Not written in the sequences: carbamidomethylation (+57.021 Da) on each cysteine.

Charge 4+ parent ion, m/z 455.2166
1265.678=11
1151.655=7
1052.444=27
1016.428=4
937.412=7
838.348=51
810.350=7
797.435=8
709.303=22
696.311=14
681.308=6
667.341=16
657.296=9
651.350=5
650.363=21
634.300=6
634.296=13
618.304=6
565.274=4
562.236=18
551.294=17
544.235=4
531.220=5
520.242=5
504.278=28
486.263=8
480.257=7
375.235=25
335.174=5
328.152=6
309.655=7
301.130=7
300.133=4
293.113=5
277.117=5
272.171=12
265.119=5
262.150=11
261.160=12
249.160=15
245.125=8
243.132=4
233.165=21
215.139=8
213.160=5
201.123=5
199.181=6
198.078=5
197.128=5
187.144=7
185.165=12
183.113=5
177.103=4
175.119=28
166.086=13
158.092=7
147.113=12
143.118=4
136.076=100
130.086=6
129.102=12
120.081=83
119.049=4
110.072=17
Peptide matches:
* HAHSEFEVDVYELSR 0.99
Modifications: none
Elemental formula: C80H116N22O27
Theoretical neutral mass: 1816.8380 Da
Share of listed intensity explained: 61%
Cleavages seen: 10 of 14
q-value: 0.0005
Neutral mass: 1816.837 Da
Stretches of unproven order: H1-E5
What each peak is:
1265.678=11 = unassigned
1151.655=7 = unassigned
1052.444=27 = b9
1016.428=4 = unassigned
937.412=7 = b8
838.348=51 = b7
810.350=7 = a7
797.435=8 = unassigned
709.303=22 = b6
696.311=14 = unassigned
681.308=6 = a6
667.341=16 = y5
657.296=9 = unassigned
651.350=5 = unassigned
650.363=21 = unassigned
634.300=6 = unassigned
634.296=13 = unassigned
618.304=6 = unassigned
565.274=4 = unassigned
562.236=18 = b5
551.294=17 = unassigned
544.235=4 = unassigned
531.220=5 = unassigned
520.242=5 = unassigned
504.278=28 = y4
486.263=8 = y4-H2O
480.257=7 = unassigned
375.235=25 = y3
335.174=5 = unassigned
328.152=6 = b3-H2O
309.655=7 = unassigned
301.130=7 = unassigned
300.133=4 = unassigned
293.113=5 = internal-YE
277.117=5 = internal-EF
272.171=12 = unassigned
265.119=5 = internal-YE-CO
262.150=11 = y2
261.160=12 = unassigned
249.160=15 = unassigned
245.125=8 = y2-NH3
243.132=4 = internal-EL
233.165=21 = unassigned
215.139=8 = internal-EL-CO
213.160=5 = unassigned
201.123=5 = internal-LS
199.181=6 = unassigned
198.078=5 = unassigned
197.128=5 = unassigned
187.144=7 = unassigned
185.165=12 = unassigned
183.113=5 = internal-LS-H2O
177.103=4 = unassigned
175.119=28 = y1
166.086=13 = unassigned
158.092=7 = y1-NH3
147.113=12 = unassigned
143.118=4 = unassigned
136.076=100 = immonium Y
130.086=6 = unassigned
129.102=12 = unassigned
120.081=83 = immonium F
119.049=4 = unassigned
110.072=17 = immonium H

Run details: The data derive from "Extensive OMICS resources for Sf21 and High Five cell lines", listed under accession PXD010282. Organisms in this study: Spodoptera frugiperda and Trichoplusia ni. The sample: strain: Sf21; material: cells; extract: tryptic peptides, high pH reversed-phase prefractionated; method: MaxQuant Andromeda peak list, HCD FTMS. The proteins underwent trypsin digestion. The software merged each recognised isotope cluster into one peak at charge 1.